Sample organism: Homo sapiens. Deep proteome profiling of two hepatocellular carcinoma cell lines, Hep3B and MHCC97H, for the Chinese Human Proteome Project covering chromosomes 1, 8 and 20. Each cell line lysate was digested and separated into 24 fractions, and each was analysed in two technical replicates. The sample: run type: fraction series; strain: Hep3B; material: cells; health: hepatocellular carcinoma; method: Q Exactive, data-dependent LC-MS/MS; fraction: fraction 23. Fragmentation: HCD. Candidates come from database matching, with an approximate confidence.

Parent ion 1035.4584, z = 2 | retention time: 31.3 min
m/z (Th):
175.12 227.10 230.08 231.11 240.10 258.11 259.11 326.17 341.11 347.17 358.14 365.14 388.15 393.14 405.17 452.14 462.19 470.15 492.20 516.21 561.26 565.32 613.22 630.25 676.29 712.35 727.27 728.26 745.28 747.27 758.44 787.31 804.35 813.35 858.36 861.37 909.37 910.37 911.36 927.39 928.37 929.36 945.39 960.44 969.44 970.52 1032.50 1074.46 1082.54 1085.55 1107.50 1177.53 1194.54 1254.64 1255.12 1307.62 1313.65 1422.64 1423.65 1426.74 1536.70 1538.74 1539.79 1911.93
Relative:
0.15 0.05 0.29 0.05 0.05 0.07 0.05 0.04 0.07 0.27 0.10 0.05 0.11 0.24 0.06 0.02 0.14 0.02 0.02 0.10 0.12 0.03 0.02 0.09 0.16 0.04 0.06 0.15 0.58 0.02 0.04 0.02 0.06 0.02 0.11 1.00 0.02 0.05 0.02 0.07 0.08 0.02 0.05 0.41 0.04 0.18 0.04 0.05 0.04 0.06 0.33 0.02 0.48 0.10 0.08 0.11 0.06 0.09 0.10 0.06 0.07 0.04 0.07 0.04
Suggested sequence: QFEQNDLSFVGQDVDGDR as its M+1 isotope, very weak; Q[+0.9840]FEQNDLSFVGQDVDGDR, very weak; QFEQ[+0.9840]NDLSFVGQDVDGDR, very weak
Protein: CTP synthase 2 (CTPS2, Q9NRF8)
Measured neutral mass: 2068.902 Da (M+1 peak)
What each peak is under the best match:
861.37  y8
745.28  b6-NH3
1194.54  y11
960.44  y9
1107.50  y10
230.08  ND internal
347.17  y3
676.29  y6
175.12  y1
462.19  y4
561.26  y5
1307.62  y12
388.15  b3-NH3
858.36  b7-NH3
358.14  QND internal
516.21  b4-NH3
1423.65  y13 iso1
1422.64  y13
630.25  b5-NH3
1536.70  y14
258.11  EQ internal
405.17  b3
804.35  y7
259.11  b2-NH3
240.10  EQ-H2O internal
945.39  b8-NH3